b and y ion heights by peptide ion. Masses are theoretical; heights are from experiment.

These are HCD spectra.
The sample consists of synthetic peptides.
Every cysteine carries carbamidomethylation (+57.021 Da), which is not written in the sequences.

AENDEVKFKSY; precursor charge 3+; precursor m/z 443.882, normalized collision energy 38
```text
182.081 [999] "y1"
269.113 [569] "y2"
397.208 [450] "y3"
672.372 [380] "y5"
201.087 [340] "b2"
544.277 [340] "y4"
771.440 [140] "y6"
508.258 [90] "y8++"
565.280 [60] "y9++"
336.689 [50] "y5++"
386.224 [50] "y6++"
900.483 [50] "y7"
1015.509 [40] "y8"
315.130 [20] "b3"
450.745 [20] "y7++"
199.108 [10] "y3++"
629.801 [10] "y10++"
```

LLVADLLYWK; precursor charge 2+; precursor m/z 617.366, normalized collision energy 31
```text
1007.556 [999] "y8"
227.175 [819] "b2"
908.488 [629] "y7"
837.451 [310] "y6"
496.255 [290] "y3"
333.192 [250] "y2"
722.424 [150] "y5"
512.308 [110] "b5"
609.340 [110] "y4"
147.113 [90] "y1"
1120.640 [80] "y9"
326.244 [70] "b3"
```

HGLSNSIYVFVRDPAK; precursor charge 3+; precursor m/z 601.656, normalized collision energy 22
```text
744.883 [999] "b13++"
315.203 [500] "y3"
833.452 [200] "y15++"
147.113 [100] "y1"
828.928 [100] "b15++"
709.363 [50] "b7"
748.399 [50] "y13++"
804.941 [50] "y14++"
```

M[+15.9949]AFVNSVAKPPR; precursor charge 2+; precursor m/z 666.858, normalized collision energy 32
```text
369.224 [999] "y3"
868.500 [799] "y8"
366.148 [619] "b3"
219.080 [599] "b2"
967.568 [470] "y9"
754.457 [330] "y7"
568.357 [320] "y5"
557.822 [270] "y10++"
1114.637 [240] "y10"
175.119 [200] "y1"
497.319 [140] "y4"
434.754 [130] "y8++"
484.288 [90] "y9++"
465.217 [80] "b4"
272.172 [70] "y2"
1185.674 [70] "y11"
```

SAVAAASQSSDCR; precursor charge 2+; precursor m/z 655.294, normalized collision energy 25
```text
839.331 [999] "y7"
910.368 [939] "y8"
981.405 [679] "y9"
1052.443 [519] "y10"
258.145 [509] "b3"
624.241 [480] "y5"
400.219 [440] "b5"
329.182 [370] "b4"
471.256 [350] "b6"
752.299 [310] "y6"
576.259 [250] "y11++"
526.725 [220] "y10++"
537.209 [200] "y4"
335.150 [180] "y2"
159.076 [130] "b2"
558.288 [100] "b7"
450.177 [90] "y3"
686.347 [70] "b8"
773.379 [70] "b9"
491.206 [50] "y9++"
1151.511 [40] "y11"
175.119 [30] "y1"
455.688 [30] "y8++"
420.169 [20] "y7++"
975.438 [20] "b11"
611.778 [10] "y12++"
```